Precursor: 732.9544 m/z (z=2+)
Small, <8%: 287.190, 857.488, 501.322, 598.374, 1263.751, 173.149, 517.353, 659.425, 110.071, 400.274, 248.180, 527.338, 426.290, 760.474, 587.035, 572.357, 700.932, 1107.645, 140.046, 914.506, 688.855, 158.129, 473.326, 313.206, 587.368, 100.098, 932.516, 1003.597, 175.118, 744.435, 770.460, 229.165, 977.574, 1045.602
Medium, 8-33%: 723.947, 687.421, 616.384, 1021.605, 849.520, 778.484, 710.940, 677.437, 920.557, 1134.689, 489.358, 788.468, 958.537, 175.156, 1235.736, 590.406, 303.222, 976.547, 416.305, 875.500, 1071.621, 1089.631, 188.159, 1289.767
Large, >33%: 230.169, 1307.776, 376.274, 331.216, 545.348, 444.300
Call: (+229.16)-TLTAATSTIK(+229.16) [near certain]
Modified residues: a TMT 6/10/11-plex tag on the N-terminus and a TMT 6/10/11-plex tag on K10; Precursor error: -1.5 ppm; Intensity explained: 74%; Source protein: Uncharacterized protein (NEMVEDRAFT_v1g239814, A7RPN4); Location: 211-220; Species: Nematostella vectensis; Measured neutral mass: 1463.894 Da
Marked peaks:
ion	m/z
cleaved tag	230.169
a1	303.222
b1	331.216
y1	376.274
a2	416.305
b2-H2O	426.290
b2	444.300
y2	489.358
a3	517.353
b3-H2O	527.338
b3	545.348
y3	590.406
b4-H2O	598.374
b4	616.384
y4-H2O	659.425
y4	677.437
b5	687.421
p-H2O++	723.947
y5-H2O	760.474
b6-H2O	770.460
y5	778.484
b6	788.468
y6	849.520
b7-H2O	857.488
b7	875.500
y7	920.557
b8-H2O	958.537
b8	976.547
y8-H2O	1003.597
y8	1021.605
b9-H2O	1071.621
b9	1089.631
y9	1134.689

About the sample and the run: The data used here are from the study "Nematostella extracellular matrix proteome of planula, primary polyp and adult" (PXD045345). The sample was prepared from Nematostella vectensis. Sample details: material: decellularized mesoglea (extracellular matrix). Digestion enzyme: trypsin. The instrument was Q Exactive.